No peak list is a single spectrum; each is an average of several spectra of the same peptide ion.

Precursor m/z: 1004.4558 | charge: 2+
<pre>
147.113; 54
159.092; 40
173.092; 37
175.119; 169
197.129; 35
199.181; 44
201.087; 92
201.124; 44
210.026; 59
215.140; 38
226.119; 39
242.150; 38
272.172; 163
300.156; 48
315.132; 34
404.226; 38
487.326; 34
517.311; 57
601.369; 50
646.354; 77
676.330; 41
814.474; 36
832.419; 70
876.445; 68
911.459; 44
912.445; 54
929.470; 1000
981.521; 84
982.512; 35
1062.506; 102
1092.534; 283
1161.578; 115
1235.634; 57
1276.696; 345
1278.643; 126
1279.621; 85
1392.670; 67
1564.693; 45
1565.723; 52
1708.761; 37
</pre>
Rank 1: AEVGSGDNWYPGEELTQR (0.99)
Modified residues: none
Intensity explained: 55%
Backbone bonds with an ion: 10 of 17
Annotation: 159.092: imm W; 173.092: a(2); 175.119: y(1); 197.129: int(LT-H2O); 201.087: b(2); 215.140: int(LT); 300.156: b(3); 404.226: y(3); 517.311: y(4); 646.354: y(5); 832.419: y(7); 911.459: y(8)-H2O; 912.445: y(8)-NH3; 929.470: y(8); 1092.534: y(9); 1564.693: y(13); 1708.761: y(15)

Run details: Sample organism: Escherichia coli. Precursors were fragmented using HCD.